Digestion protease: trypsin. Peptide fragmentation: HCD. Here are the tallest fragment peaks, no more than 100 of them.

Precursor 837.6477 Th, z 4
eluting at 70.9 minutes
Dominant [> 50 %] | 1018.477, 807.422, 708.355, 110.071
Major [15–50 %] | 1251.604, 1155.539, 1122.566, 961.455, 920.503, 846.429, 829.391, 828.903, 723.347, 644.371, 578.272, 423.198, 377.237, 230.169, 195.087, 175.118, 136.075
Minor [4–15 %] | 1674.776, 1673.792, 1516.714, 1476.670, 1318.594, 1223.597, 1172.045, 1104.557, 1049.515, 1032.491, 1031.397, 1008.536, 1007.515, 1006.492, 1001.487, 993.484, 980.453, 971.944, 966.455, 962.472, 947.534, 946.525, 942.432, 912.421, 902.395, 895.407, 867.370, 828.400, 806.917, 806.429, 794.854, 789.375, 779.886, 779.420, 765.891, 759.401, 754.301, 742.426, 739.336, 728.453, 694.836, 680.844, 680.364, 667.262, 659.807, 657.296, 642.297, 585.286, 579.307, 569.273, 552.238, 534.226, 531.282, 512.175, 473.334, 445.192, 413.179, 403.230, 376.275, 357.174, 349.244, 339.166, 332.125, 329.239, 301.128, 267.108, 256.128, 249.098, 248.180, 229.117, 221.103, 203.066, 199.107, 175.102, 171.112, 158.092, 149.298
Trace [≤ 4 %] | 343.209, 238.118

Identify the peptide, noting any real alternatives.
(tmt)-FW(ox)EVISDEHGIDPTGTYHGDSDLQLDR
Match confidence: 90%
Lower-ranked matches: nothing close

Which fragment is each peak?
110.071 = imm. H, 136.075 = imm. Y, 158.092 = y1-NH3, 171.112 = internal-GI, 175.118 = y1, 195.087 = internal-HG, 199.107 = internal-PT, 203.066 = internal-SD, 229.117 = internal-EV, 230.169 = intact tag, 238.118 = internal-PTG-H2O, 249.098 = internal-EH-H2O, 256.128 = internal-PTG, 267.108 = internal-EH, 301.128 = internal-YH, 332.125 = internal-W(ox)E, 349.244 = a1, 357.174 = internal-DLQ, 377.237 = b1, 403.230 = y3, 423.198 = internal-HGID, 445.192 = internal-ISDE, 531.282 = y4, 569.273 = y10-H2O++, 578.272 = y10++, 579.307 = b2, 644.371 = y5, 657.296 = internal-PTGTYH, 659.807 = y11++, 680.364 = a3, 694.836 = b9++, 708.355 = b3, 723.347 = b10++, 759.401 = y6, 779.886 = b11++, 807.422 = b4, 828.400 = b12-H2O++, 829.391 = y7-NH3, 846.429 = y7, 895.407 = y16++, 920.503 = b5, 961.455 = y8, 971.944 = y18-NH3++, 980.453 = y18++, 1006.492 = b16-H2O++, 1018.477 = y9, 1104.557 = b7-H2O, 1122.566 = b7, 1155.539 = y10, 1251.604 = b8, 1318.594 = y11, 1476.670 = y13, 1673.792 = b12, 1674.776 = y15

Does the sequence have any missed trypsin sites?
No, none.